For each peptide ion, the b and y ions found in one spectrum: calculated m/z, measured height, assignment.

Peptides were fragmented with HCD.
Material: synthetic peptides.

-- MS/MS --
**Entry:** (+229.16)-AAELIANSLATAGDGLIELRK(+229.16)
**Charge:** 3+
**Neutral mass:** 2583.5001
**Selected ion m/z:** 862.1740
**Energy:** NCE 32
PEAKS
323.234 | 11 y3^2; 501.287 | 11 b3;
529.350 | 100 y7^2; 614.371 | 22 b4;
727.455 | 22 b5; 798.492 | 11 b6;
929.533 | 11 y16^2

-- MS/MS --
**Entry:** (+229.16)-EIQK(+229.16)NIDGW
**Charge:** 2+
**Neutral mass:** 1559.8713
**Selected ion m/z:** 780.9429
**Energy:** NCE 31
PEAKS
359.213 | 10 b1; 472.297 | 6 b2;
479.310 | 4 b4^2; 536.332 | 15 b5^2;
592.874 | 11 b6^2; 600.355 | 6 b3;
650.387 | 100 b7^2; 678.898 | 13 b8^2;
957.613 | 1 b4; 961.530 | 6 y6;
1089.589 | 5 y7; 1202.673 | 7 y8

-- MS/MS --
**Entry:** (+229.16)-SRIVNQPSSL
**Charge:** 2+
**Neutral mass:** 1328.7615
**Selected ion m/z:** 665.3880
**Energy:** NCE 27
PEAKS
132.102 | 2 y1; 219.134 | 19 y2;
306.166 | 4 y3; 317.202 | 6 b1;
400.253 | 10 b5^2; 403.219 | 95 y4;
464.282 | 63 b6^2; 473.303 | 5 b2;
512.809 | 27 b7^2; 531.277 | 9 y5;
556.325 | 87 b8^2; 599.841 | 100 b9^2;
645.320 | 3 y6; 685.456 | 11 b4;
799.499 | 12 b5; 927.557 | 43 b6;
1013.574 | 2 y9; 1111.642 | 5 b8

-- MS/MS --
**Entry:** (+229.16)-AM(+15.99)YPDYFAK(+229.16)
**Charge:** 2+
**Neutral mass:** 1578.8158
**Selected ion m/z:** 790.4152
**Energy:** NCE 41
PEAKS
301.207 | 100 b1; 376.276 | 78 y1;
447.313 | 67 y2; 448.243 | 41 b2;
594.381 | 45 y3; 611.306 | 9 b3;
757.445 | 86 y4; 823.386 | 11 b5;
872.472 | 12 y5; 969.524 | 80 y6;
986.449 | 4 b6; 1132.588 | 17 y7;
1204.555 | 2 b8

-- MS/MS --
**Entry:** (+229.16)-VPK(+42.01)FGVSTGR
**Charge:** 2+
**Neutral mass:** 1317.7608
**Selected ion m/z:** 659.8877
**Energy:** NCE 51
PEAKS
175.119 | 70 y1; 232.140 | 26 y2;
329.239 | 100 b1; 333.188 | 18 y3;
420.220 | 18 y4; 426.291 | 4 b2;
519.289 | 5 y5; 576.310 | 15 y6;
596.397 | 20 b3; 723.378 | 13 y7;
743.465 | 4 b4; 800.487 | 4 b5;
893.484 | 6 y8; 990.537 | 11 y9

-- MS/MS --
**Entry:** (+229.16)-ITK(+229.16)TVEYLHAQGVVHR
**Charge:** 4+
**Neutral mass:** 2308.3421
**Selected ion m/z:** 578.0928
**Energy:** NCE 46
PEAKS
175.119 | 54 y1; 312.178 | 9 y2;
343.254 | 12 b1; 401.284 | 7 b3^2;
411.246 | 7 y3; 444.302 | 3 b2;
451.807 | 27 b4^2; 452.249 | 1 y8^2;
501.342 | 31 b5^2; 510.315 | 3 y4;
538.992 | 2 b10^3; 565.863 | 100 b6^2;
567.336 | 16 y5; 647.395 | 35 b7^2;
695.395 | 14 y6; 703.937 | 10 b8^2;
766.432 | 21 y7; 903.491 | 4 y8;
999.593 | 2 b14^2; 1130.719 | 4 b6

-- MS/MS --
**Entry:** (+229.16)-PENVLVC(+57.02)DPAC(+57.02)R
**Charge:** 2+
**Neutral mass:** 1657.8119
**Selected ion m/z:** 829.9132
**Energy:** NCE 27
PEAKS
175.119 | 3 y1; 456.266 | 5 b2;
503.239 | 100 y4; 570.308 | 3 b3;
669.377 | 6 b4; 778.297 | 2 y6;
782.461 | 6 b5; 877.365 | 1 y7;
881.529 | 6 b6; 990.450 | 2 y8;
1041.560 | 1 b7; 1156.587 | 38 b8;
1203.561 | 2 y10

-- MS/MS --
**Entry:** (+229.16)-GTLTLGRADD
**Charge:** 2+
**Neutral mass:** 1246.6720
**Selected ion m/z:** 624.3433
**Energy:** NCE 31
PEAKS
134.045 | 1 y1; 249.072 | 4 y2;
287.192 | 3 b1; 320.109 | 2 y3;
388.239 | 5 b2; 464.793 | 20 b7^2;
500.311 | 5 b8^2; 501.323 | 5 b3;
533.231 | 3 y5; 557.825 | 100 b9^2;
646.315 | 2 y6; 715.455 | 9 b5;
747.363 | 3 y7; 772.477 | 3 b6;
860.447 | 3 y8; 961.495 | 2 y9

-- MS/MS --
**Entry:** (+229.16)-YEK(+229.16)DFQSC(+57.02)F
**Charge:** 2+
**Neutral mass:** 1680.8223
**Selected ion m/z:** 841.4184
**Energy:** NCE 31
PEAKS
166.086 | 1 y1; 326.117 | 10 y2;
393.234 | 10 b1; 413.149 | 4 y3;
497.784 | 100 b4^2; 522.276 | 11 b2;
571.318 | 19 b5^2; 635.348 | 49 b6^2;
678.864 | 27 b7^2; 688.276 | 4 y5;
758.879 | 38 b8^2; 994.561 | 21 b4;
1141.629 | 8 b5; 1160.561 | 11 y7;
1269.688 | 11 b6; 1289.603 | 13 y8;
1356.720 | 6 b7

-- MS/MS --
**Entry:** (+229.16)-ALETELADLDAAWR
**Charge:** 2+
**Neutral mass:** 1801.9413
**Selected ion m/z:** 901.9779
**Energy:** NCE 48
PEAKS
175.119 | 79 y1; 301.207 | 100 b1;
361.198 | 13 y2; 414.291 | 39 b2;
432.235 | 9 y3; 503.272 | 84 y4;
543.334 | 40 b3; 618.299 | 4 y5;
644.382 | 17 b4; 731.383 | 17 y6;
773.424 | 39 b5; 846.410 | 1 y7;
886.508 | 8 b6; 917.448 | 2 y8;
957.545 | 3 b7; 1030.532 | 2 y9;
1072.572 | 9 b8; 1260.622 | 1 y11;
1300.683 | 2 b10

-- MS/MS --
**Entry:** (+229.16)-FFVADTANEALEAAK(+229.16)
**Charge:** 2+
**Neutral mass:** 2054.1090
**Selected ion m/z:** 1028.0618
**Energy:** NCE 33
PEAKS
376.276 | 70 y1; 377.239 | 81 b1;
447.313 | 56 y2; 518.350 | 68 y3;
524.307 | 87 b2; 623.375 | 78 b3;
647.393 | 41 y4; 694.413 | 38 b4;
760.477 | 26 y5; 809.440 | 100 b5;
831.514 | 33 y6; 910.487 | 23 b6;
960.556 | 12 y7; 981.524 | 18 b7;
1074.599 | 19 y8; 1095.567 | 12 b8;
1145.636 | 15 y9; 1224.610 | 20 b9;
1246.684 | 37 y10; 1295.647 | 14 b10;
1361.711 | 12 y11; 1408.731 | 5 b11;
1432.748 | 17 y12; 1531.817 | 6 y13;
1537.774 | 6 b12; 1608.811 | 2 b13;
1678.885 | 5 y14; 1679.848 | 8 b14